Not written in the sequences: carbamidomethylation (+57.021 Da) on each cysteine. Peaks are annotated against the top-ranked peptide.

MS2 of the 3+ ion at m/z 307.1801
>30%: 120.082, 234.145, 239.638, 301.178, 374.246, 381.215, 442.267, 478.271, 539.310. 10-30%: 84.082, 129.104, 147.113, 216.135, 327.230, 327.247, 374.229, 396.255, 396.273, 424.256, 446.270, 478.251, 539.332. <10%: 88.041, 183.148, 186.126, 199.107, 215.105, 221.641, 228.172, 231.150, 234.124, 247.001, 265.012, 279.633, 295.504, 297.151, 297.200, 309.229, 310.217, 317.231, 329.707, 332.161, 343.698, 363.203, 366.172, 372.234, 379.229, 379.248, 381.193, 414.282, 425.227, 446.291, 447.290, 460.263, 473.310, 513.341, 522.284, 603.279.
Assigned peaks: 147.113: y1 +K, 234.145: y2 +S, 381.215: y3 +F, 478.271: y4 +P, 239.638: y4(2+), 297.151: y5(2+) +D, 228.172: b2 +KV, 442.267: b4 +VD, 221.641: b4(2+), 343.698: b6(2+) +PF, 216.135: y2-18, 363.203: y3-18, 460.263: y4-18, 309.229: b3-18, 310.217: b3-17, 424.256: b4-18, 301.178: p-18(3+), 215.105: int(VD), 332.161: int(PFS), 84.082: immonium K-17, 120.082: immonium F
Best hit: KVVDPFSK
Assignment confidence: firm, 99%
Runners-up: none
Modified residues: none
Calculated mass: 918.5175 Da
Mass error: +1.1 ppm
Share of listed intensity explained: 61%
Bond coverage: 6 of 7
Protein's organism: Homo sapiens
Measured neutral mass: 918.518 Da
Stretches of unproven order: K1-V2

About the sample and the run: The sample originates from Homo sapiens. iPSC protein digest analysed without prefractionation on a two-meter monolithic silica C18 capillary column coupled to a TripleTOF 5600; data searched with ProteinPilot, X!Tandem and Comet against UniProt/Swiss-Prot human. Sample conditions: strain: 414C2 induced pluripotent stem cell line; material: cells. Proteolytic enzyme: trypsin. Measurements were performed with TripleTOF 5600 as the instrument.